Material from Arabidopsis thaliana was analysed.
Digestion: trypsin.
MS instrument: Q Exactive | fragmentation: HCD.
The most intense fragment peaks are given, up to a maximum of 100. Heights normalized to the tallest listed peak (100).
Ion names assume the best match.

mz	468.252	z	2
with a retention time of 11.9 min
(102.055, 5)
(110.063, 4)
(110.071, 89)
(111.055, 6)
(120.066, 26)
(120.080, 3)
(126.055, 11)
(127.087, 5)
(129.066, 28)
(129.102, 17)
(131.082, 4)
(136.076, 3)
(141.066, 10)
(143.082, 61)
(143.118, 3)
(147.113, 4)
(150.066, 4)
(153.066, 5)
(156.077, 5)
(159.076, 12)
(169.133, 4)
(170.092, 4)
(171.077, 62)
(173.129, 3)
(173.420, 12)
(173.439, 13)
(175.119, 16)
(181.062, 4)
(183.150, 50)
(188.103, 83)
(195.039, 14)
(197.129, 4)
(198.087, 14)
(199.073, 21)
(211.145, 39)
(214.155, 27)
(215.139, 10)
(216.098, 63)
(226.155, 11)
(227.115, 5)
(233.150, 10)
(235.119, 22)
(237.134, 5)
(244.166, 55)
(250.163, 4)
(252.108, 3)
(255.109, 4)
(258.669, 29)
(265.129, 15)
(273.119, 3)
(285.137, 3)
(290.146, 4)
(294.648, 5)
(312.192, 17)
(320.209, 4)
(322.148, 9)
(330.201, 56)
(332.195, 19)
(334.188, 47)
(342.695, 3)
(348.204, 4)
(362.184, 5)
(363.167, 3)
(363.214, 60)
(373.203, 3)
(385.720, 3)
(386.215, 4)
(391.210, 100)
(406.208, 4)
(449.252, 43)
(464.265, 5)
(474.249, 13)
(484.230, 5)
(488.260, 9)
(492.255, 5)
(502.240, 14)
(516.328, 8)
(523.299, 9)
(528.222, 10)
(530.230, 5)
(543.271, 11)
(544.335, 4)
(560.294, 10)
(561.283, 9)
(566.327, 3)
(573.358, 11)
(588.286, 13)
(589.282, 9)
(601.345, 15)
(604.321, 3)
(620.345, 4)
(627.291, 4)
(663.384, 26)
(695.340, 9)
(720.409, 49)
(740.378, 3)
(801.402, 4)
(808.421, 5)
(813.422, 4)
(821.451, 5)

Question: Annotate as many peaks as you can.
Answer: 391.21 is internal GPVH | 110.07 is Imm-H | 188.10 is a2 | 216.10 is b2 | 330.20 is y3 | 720.41 is y7 | 334.19 is internal PVH | 449.25 is y4-H2O | 663.38 is y6 | 120.07 is y1 | 199.07 is b2-NH3 | 332.20 is y6 2+ | 312.19 is y3-H2O | 198.09 is b2-H2O | 588.29 is b6-H2O | 233.15 is y2 | 215.14 is y2-H2O | 102.06 is y1-H2O | 821.45 is y8 | 294.65 is b6-H2O 2+ | 255.11 is b3-H2O | 348.20 is internal HPL | 566.33 is y5 | 273.12 is b3

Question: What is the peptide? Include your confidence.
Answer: NTGPVHPLT
ID confidence: high, 99%
Close rivals: none